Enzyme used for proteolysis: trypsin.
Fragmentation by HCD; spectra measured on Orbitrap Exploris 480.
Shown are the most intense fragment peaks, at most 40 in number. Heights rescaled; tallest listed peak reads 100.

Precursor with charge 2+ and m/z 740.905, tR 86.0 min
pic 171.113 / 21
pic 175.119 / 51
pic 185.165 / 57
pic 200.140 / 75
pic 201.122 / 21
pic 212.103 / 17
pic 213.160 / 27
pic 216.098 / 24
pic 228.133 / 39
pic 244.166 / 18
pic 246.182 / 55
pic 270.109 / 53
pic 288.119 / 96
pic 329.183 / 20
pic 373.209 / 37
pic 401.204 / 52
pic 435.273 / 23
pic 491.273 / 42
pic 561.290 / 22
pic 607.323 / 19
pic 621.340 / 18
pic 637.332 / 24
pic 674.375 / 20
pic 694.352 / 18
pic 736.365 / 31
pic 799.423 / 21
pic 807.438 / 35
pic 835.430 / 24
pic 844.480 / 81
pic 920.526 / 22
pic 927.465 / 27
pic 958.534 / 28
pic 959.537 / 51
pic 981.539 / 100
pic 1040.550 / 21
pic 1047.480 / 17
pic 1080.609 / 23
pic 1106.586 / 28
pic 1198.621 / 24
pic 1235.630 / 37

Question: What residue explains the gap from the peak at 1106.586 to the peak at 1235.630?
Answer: The peaks are 129.044 apart, matching glutamate (E) with residue mass 129.043.

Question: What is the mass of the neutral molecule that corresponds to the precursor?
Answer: In daltons, 1479.795, from (m/z − 1.00728) × 2.

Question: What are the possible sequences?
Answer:
1) ATDLVHGLIADEVK (confident)

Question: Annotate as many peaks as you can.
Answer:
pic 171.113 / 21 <int(GL)>
pic 175.119 / 51 <unassigned>
pic 185.165 / 57 <int(LV-CO)>
pic 200.140 / 75 <unassigned>
pic 201.122 / 21 <unassigned>
pic 212.103 / 17 <unassigned>
pic 213.160 / 27 <int(LV)>
pic 216.098 / 24 <unassigned>
pic 228.133 / 39 <unassigned>
pic 244.166 / 18 <unassigned>
pic 246.182 / 55 <y2+>
pic 270.109 / 53 <b3-H2O+>
pic 288.119 / 96 <b3+>
pic 329.183 / 20 <unassigned>
pic 373.209 / 37 <a4+>
pic 401.204 / 52 <b4+>
pic 435.273 / 23 <unassigned>
pic 491.273 / 42 <y9++>
pic 561.290 / 22 <y5+>
pic 607.323 / 19 <unassigned>
pic 621.340 / 18 <unassigned>
pic 637.332 / 24 <b6+>
pic 674.375 / 20 <y6+>
pic 694.352 / 18 <b7+>
pic 736.365 / 31 <unassigned>
pic 799.423 / 21 <unassigned>
pic 807.438 / 35 <b8+>
pic 835.430 / 24 <unassigned>
pic 844.480 / 81 <y8+>
pic 920.526 / 22 <b9+>
pic 927.465 / 27 <unassigned>
pic 958.534 / 28 <unassigned>
pic 959.537 / 51 <unassigned>
pic 981.539 / 100 <y9+>
pic 1040.550 / 21 <unassigned>
pic 1047.480 / 17 <unassigned>
pic 1080.609 / 23 <y10+>
pic 1106.586 / 28 <b11+>
pic 1198.621 / 24 <unassigned>
pic 1235.630 / 37 <b12+>

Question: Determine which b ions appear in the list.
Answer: b3, b4, b6, b7, b8, b9, b11 and b12.